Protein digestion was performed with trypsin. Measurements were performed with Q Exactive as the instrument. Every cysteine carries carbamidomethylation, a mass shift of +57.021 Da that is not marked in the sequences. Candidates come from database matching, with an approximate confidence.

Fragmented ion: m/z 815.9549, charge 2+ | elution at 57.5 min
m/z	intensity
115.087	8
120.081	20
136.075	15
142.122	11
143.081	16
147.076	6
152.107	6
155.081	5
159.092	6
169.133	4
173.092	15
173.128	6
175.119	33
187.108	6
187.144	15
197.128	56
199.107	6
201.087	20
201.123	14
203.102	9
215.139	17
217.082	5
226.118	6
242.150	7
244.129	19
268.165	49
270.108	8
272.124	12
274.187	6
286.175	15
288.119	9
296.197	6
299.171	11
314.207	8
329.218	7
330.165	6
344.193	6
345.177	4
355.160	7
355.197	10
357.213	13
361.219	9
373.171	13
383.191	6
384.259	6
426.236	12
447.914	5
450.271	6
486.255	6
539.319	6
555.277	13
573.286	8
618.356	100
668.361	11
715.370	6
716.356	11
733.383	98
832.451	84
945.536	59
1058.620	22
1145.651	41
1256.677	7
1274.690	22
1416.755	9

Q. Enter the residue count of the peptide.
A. 16 amino acid residues.

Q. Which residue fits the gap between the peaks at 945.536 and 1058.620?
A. Gap of 113.084 observed, consistent with residue mass 113.084 for leucine or isoleucine (L/I).

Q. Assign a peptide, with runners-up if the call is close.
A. LTAAESLLVN[Deamidated]GSISVR
Confidence: 0.99

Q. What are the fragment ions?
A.
y1: 175.119
y2: 274.187
y3: 361.219
y6: 618.356
y7: 733.383
y8: 832.451
y9: 945.536
y10: 1058.620
y11: 1145.651
y12: 1274.690
y14: 1416.755
b2: 215.139
b3: 286.175
b4: 357.213
b5: 486.255
b6: 573.286
y3-NH3: 344.193
y7-H2O: 715.370
y7-NH3: 716.356
y12-H2O: 1256.677
b2-H2O: 197.128
b3-H2O: 268.165
b6-H2O: 555.277
b7-H2O: 668.361
a2: 187.144
a4: 329.218
int AA-CO: 115.087
int AA: 143.081
int TA-H2O: 155.081
int TA: 173.092
int SL-CO: 173.128
int SV: 187.108
int AE: 201.087
int SL: 201.123
int ES: 217.082
int TAA-H2O: 226.118
int TAA: 244.129
int AES-H2O: 270.108
int AAE: 272.124
int AES: 288.119
int SLL-H2O: 296.197
int SLL: 314.207
int ESL: 330.165
int GSIS: 345.177
int TAAE: 373.171

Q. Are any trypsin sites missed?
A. No missed cleavages.

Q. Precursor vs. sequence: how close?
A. The mass error is +0.9 ppm, as the calculated m/z is 815.9542.